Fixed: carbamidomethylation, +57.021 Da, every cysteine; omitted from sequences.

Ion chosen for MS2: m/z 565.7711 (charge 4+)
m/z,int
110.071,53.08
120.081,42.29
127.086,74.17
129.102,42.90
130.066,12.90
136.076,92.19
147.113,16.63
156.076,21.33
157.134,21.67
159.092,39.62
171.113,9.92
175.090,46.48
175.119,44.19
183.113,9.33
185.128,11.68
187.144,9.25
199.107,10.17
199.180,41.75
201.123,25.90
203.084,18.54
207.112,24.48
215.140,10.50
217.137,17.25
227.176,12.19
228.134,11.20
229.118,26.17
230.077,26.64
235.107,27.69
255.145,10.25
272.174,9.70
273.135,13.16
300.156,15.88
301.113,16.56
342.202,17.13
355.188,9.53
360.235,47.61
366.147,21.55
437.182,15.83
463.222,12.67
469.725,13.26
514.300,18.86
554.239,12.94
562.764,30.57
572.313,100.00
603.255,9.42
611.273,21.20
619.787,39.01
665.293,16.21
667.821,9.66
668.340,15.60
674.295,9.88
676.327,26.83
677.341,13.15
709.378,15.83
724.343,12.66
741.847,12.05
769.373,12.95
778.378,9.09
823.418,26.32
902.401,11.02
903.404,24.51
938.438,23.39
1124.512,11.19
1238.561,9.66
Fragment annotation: y1 (175.119), y3 (360.235), y4 3+ (159.092), y5 (572.313), y6 (709.378), y6 2+ (355.188), y7 (823.418), y8 (938.438), y8 2+ (469.725), y9 (1124.512), y9 2+ (562.764), y10 (1238.561), y10 2+ (619.787), y11 2+ (676.327), y12 2+ (741.847), b2 (203.084), b3 (366.147), b4 (437.182), b6 (665.293), b7 (778.378), y10-NH3 2+ (611.273), y11-NH3 2+ (667.821), a2 (175.090), internal-AI-CO (157.134), internal-AI (185.128), internal-ID-CO (201.123), internal-YA-CO (207.112), internal-LN (228.134), internal-ID (229.118), internal-DN (230.077), internal-YA (235.107), internal-AID (300.156), internal-IDL (342.202), imm(H) (110.071), imm(Y) (136.076)
Matches: {"AMYAIDLMLNWDNHPDGKR": 0.99}
Chemical formula: C99H150N28O29S2
Precursor mass error: -0.5 ppm
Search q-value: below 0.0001
Source protein: Tubulin--tyrosine ligase-like protein 12 (Ttll12, Q3UDE2)
Position in protein: 574-592
Taxon: Mus musculus
Order not shown by the fragments: A1-M2, I5-D6, G17-K18

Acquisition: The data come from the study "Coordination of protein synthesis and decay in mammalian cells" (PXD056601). Derived from Mus musculus. Cleaved with trypsin. Instrument: Orbitrap Exploris 480 (fragmentation by HCD).